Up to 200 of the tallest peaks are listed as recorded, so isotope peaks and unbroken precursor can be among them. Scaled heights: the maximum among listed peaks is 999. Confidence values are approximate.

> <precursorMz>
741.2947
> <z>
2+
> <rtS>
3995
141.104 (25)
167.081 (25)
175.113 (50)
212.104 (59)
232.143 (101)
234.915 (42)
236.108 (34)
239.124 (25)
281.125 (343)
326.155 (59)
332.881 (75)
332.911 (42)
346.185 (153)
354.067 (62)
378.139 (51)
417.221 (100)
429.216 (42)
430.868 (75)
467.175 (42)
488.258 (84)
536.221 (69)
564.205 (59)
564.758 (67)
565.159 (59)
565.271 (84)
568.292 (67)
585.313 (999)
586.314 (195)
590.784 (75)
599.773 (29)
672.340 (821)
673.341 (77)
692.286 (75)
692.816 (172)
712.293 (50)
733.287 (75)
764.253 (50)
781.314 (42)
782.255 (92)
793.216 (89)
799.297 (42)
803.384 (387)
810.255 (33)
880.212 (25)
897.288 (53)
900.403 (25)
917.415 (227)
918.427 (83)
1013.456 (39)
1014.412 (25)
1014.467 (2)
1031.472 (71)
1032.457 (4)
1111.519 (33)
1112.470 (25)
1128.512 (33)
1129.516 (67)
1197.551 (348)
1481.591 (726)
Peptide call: ADS[Phospho]PNNMSPAANGR 99%
PTMs: phosphorylation on S3; Chemical formula: C54H89N20O25PS; Monoisotopic mass: 1480.5766 Da; Error: -1.2 ppm; Matched intensity: 72%; Cleavages seen: 10 of 13; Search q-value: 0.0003; Observed mass: 1480.575 Da
Peak annotations: 212.104 internal PN, 232.143 y2, 346.185 y3, 354.067 b3, 417.221 y4, 488.258 y5, 564.758 y11^2, 565.159 b5, 568.292 y6-NH3, 585.313 y6, 586.314 y6+i, 672.340 y7, 673.341 y7+i, 782.255 a7, 793.216 b7-NH3, 799.297 b8-H3PO4, 803.384 y8, 810.255 b7, 897.288 b8, 900.403 y9-NH3, 917.415 y9, 1013.456 y10-H2O, 1014.467 y10-H2O+i, 1031.472 y10, 1128.512 y11, 1197.551 y12-H3PO4, 1481.591 prec

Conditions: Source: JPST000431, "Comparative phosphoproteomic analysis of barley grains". Embryos isolated from barley seeds; protein extraction, trypsin digestion, phosphopeptide enrichment by HAMMOC (hydroxy acid-modified metal oxide chromatography); LC-MS/MS on a TripleTOF 5600. Sample details: organism: Hordeum vulgare; material: seed embryo; extract: phosphopeptide enrichment (HAMMOC). Protein cleavage by trypsin. Recorded on TripleTOF 5600.